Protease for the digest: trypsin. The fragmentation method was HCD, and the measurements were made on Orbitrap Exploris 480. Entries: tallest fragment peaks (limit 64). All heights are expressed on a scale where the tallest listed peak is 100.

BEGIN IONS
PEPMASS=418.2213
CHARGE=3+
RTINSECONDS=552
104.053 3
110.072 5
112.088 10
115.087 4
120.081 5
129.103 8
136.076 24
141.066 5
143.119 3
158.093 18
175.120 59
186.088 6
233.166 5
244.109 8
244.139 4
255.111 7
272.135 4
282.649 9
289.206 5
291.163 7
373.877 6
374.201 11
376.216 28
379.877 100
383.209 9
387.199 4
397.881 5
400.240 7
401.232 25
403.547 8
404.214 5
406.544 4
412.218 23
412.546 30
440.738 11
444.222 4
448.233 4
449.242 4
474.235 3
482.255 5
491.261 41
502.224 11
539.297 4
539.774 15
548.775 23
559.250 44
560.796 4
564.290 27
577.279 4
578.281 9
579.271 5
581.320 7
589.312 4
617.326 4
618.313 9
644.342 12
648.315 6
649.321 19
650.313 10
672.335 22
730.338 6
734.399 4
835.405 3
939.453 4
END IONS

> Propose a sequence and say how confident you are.
#1 DRTEGIYSRR (prob. 0.99)

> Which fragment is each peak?
112.088 imm R-NH3, 136.076 imm Y, 158.093 y1-NH3+, 175.120 y1+, 244.139 a2+, 255.111 b2-NH3+, 272.135 b2+, 282.649 y4-NH3++, 291.163 y4++, 376.216 y6++, 379.877 y9+++, 387.199 internal RTE, 400.240 y3-H2O+, 401.232 y3-NH3+, 412.218 precursor-H2O+++, 412.546 precursor-NH3+++, 440.738 y7++, 444.222 internal RTEG, 474.235 a4+, 482.255 y8-H2O++, 491.261 y8++, 502.224 b4+, 539.774 b9++, 559.250 b5+, 560.796 y9-NH3++, 564.290 y4-NH3+, 581.320 y4+, 644.342 a6+, 672.335 b6+, 734.399 y6-NH3+, 835.405 b7+